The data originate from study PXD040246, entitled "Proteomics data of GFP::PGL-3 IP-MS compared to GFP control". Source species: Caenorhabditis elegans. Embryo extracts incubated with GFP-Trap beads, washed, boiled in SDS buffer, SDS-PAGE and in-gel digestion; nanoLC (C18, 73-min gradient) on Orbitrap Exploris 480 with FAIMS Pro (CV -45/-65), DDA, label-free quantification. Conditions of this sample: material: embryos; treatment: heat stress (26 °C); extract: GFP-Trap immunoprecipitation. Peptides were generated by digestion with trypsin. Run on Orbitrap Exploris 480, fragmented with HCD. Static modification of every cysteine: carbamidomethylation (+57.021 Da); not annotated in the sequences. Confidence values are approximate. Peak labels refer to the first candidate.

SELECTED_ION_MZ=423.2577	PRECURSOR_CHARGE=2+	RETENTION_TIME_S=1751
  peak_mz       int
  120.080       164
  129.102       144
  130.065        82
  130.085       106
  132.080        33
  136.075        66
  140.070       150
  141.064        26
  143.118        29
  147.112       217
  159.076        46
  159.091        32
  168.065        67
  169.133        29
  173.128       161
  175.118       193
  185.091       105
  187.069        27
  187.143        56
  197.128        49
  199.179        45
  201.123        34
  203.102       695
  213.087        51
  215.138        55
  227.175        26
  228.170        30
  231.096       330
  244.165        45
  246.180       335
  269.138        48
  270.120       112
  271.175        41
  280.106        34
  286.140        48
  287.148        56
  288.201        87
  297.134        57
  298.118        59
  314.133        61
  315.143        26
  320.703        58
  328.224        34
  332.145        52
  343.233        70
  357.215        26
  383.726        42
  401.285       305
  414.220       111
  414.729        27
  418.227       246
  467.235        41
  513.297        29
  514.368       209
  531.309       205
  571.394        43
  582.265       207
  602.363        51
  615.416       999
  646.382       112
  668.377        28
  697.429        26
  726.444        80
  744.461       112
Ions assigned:
m/z 175.118: y1 +R
m/z 288.201: y2 +I
m/z 401.285: y3 +L
m/z 514.368: y4 +I
m/z 615.416: y5 +T
m/z 744.461: y6 +E
m/z 231.096: b2 +TE
m/z 332.145: b3 +T
m/z 271.175: y2-NH3
m/z 726.444: y6-H2O
m/z 213.087: b2-H2O
m/z 314.133: b3-H2O
m/z 203.102: a2
m/z 187.143: int. TI-CO
m/z 197.128: int. TI-H2O
m/z 199.179: int. IL-CO
m/z 215.138: int. TI
m/z 227.175: int. IL
m/z 328.224: int. TIL
What it could be:
1. TETILIR [0.99]
PTMs: none
Formula: C37H68N10O12
Theoretical neutral mass: 844.5018 Da
Precursor error: -1.1 ppm
Intensity explained: 49%
Backbone bonds with an ion: 6 of 6
From protein: Very Early Transcript (vet-2, O61775)
Residues: 119-125
Species: Caenorhabditis elegans
Observed mass: 844.501 Da
Stretches of unproven order: none